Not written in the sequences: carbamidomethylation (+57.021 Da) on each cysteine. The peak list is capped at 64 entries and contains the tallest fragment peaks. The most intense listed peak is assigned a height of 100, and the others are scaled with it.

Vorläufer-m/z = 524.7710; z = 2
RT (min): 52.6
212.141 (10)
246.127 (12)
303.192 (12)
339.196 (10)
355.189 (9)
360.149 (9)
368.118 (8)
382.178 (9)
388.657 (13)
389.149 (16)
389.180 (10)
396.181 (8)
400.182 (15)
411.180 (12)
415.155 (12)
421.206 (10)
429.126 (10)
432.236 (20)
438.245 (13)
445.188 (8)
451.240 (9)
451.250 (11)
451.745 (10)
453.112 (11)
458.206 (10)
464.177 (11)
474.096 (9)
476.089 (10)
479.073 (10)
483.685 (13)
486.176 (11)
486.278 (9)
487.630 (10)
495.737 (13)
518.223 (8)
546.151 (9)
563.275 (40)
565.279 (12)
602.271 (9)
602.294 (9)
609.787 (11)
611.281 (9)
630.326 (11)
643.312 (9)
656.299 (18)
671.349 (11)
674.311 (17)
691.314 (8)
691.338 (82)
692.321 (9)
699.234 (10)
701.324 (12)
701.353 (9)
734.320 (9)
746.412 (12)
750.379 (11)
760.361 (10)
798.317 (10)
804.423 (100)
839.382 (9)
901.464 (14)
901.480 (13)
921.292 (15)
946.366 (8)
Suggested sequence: FPIQMEGVK
Certainty: 0.98
Modifications: none; Theoretical neutral mass: 1047.5423 Da; Bonds covered: 5 of 8; Measured neutral mass: 1047.527 Da; Specificity: one end was not made by the enzyme; Stretches of unproven order: E6-K9
Fragment matches: 389.149 = internal-QME; 432.236 = y4; 451.240 = y8²⁺; 451.745 = y8²⁺ isotope; 486.278 = b4; 563.275 = y5; 656.299 = internal-PIQMEG; 674.311 = y6-NH3; 691.338 = y6; 804.423 = y7; 901.480 = y8

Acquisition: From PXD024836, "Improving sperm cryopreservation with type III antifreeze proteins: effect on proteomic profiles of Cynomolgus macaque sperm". The sample: organism: Macaca fascicularis; material: sperm. The protease used was trypsin. For these measurements the instrument was timsTOF Pro.